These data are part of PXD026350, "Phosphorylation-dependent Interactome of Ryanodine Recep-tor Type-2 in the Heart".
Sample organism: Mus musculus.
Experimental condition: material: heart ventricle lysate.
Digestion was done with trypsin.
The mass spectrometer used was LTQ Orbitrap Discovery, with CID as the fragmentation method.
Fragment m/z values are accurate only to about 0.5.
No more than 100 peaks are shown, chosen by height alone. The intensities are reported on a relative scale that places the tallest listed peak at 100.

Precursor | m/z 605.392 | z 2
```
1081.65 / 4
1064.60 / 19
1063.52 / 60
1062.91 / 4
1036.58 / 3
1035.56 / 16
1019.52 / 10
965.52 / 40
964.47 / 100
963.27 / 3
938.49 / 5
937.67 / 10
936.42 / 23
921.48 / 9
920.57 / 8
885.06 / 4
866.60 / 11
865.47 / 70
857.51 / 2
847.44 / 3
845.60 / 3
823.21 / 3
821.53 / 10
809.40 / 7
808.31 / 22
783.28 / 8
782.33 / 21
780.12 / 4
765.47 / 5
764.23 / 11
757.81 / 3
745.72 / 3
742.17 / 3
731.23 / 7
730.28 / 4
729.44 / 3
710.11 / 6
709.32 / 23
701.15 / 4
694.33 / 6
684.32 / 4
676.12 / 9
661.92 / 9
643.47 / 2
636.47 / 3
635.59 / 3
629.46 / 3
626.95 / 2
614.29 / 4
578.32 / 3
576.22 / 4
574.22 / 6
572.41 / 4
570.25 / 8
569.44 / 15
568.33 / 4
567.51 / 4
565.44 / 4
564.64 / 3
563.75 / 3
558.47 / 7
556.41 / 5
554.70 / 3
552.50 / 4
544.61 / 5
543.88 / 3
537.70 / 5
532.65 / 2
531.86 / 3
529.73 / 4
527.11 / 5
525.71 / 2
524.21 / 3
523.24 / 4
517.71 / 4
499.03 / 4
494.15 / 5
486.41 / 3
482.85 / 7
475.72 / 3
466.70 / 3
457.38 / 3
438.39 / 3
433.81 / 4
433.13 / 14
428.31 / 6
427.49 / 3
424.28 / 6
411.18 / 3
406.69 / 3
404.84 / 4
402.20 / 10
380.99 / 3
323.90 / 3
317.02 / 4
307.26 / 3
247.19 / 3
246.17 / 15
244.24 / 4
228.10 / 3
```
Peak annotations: 228.10 [y2-H2O], 246.17 [y2], 402.20 [y4], 411.18 [b3-NH3], 433.13 [b8++], 578.32 [b5-H2O], 614.29 [y6], 709.32 [b6], 782.33 [y8], 783.28 [y8 iso1], 808.31 [b7], 809.40 [b7 iso1], 847.44 [b8-H2O], 865.47 [b8], 866.60 [b8 iso1], 921.48 [y9-NH3], 964.47 [b9], 965.52 [b9 iso1], 1035.56 [a10], 1063.52 [b10], 1064.60 [b10 iso1]
Assignment: [Carbamidomethyl]-TLRPALVGVVK
Certainty: 0.60
Also possible: none of these (prob. 0.40)